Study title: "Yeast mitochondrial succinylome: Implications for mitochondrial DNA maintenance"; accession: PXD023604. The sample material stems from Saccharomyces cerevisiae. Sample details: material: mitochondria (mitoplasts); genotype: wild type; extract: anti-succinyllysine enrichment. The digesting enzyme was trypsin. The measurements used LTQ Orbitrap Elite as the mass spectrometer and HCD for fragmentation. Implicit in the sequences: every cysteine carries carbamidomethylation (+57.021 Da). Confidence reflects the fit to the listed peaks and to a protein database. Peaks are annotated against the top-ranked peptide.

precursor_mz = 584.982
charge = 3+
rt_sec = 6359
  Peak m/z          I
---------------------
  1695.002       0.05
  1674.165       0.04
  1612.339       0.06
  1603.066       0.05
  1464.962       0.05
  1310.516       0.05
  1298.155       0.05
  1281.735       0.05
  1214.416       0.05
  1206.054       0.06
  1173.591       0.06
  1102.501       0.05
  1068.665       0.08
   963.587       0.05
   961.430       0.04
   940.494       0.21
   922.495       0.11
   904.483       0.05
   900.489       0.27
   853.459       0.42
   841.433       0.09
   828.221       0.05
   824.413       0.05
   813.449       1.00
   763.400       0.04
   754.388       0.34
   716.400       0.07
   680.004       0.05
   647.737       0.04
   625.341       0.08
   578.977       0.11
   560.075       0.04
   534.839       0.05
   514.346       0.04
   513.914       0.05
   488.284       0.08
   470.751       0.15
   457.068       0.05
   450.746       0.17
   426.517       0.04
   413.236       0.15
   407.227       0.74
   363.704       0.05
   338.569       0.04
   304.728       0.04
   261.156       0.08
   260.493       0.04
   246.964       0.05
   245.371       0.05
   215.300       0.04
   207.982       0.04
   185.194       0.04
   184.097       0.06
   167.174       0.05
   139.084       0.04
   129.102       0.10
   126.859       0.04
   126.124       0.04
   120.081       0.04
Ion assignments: y2 +NK at 261.156 | y4 +NI at 488.284 | y5 +K[Succinyl] at 716.400 | y6 +P at 813.449 | y6^2 at 407.227 | y7 +S at 900.489 | y7^2 at 450.746 | y12^2 at 763.400 | b6 at 625.341 | b7 +E at 754.388 | b8 +V at 853.459 | b9 +S at 940.494 | b9^2 at 470.751 | y1-H2O at 129.102 | b9-H2O at 922.495 | p-H2O^3 at 578.977 | imm F at 120.081
Likeliest peptide: GGIIHFEVSPK[Succinyl]NINK
Reliability: very strong, 99%
PTMs: succinylation on K11 | Molecular formula: C79H125N21O24 | Calculated monoisotopic mass: 1751.9206 Da | Bond coverage: 8 of 14 | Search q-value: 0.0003 | Source protein: Acetolactate synthase catalytic subunit, mitochondrial (ILV2, P07342) | Neutral mass: 1751.924 Da